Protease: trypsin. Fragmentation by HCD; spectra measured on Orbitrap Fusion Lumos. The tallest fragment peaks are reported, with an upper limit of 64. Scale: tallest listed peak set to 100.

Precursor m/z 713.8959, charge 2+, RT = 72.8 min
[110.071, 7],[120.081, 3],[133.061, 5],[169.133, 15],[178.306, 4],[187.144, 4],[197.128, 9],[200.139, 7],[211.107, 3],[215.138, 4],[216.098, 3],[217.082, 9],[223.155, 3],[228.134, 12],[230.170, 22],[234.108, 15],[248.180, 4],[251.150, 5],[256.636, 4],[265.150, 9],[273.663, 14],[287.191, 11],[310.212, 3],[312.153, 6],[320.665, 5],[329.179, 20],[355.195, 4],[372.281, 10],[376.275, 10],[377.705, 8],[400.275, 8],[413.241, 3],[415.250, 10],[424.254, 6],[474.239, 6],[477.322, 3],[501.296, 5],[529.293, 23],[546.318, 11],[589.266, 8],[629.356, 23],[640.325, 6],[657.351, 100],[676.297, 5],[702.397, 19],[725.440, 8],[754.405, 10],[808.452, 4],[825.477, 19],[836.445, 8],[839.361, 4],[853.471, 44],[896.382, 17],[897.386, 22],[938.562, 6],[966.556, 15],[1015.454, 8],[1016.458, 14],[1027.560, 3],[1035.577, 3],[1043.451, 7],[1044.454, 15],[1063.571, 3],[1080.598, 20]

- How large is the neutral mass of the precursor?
  By the relation M = (m/z − 1.00728) × 2, M is 1425.777 Da.

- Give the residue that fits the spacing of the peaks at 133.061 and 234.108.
  Observed difference: 101.047. Matching residue: threonine (T). Residue mass: 101.048.

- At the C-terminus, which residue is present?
  The residue is asparagine (N).

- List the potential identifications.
  (+229.16)-GQNQPVLNITN
Est. probability: 0.99

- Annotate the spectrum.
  [(133.061, "y1"), (169.133, "int(PV-CO)"), (187.144, "int(IT-CO)"), (197.128, "int(PV)"), (200.139, "int(LN-CO)"), (215.138, "int(IT)"), (216.098, "y2-H2O"), (217.082, "y2-NH3"), (228.134, "int(LN)"), (230.170, "intact tag"), (234.108, "y2"), (287.191, "b1"), (310.212, "int(PVL)"), (329.179, "y3-H2O"), (415.250, "b2"), (424.254, "int(PVLN)"), (501.296, "a3"), (529.293, "b3"), (629.356, "a4"), (640.325, "b4-NH3"), (657.351, "b4"), (754.405, "b5"), (825.477, "a6"), (836.445, "b6-NH3"), (853.471, "b6"), (938.562, "a7"), (966.556, "b7"), (1063.571, "b8-NH3"), (1080.598, "b8")]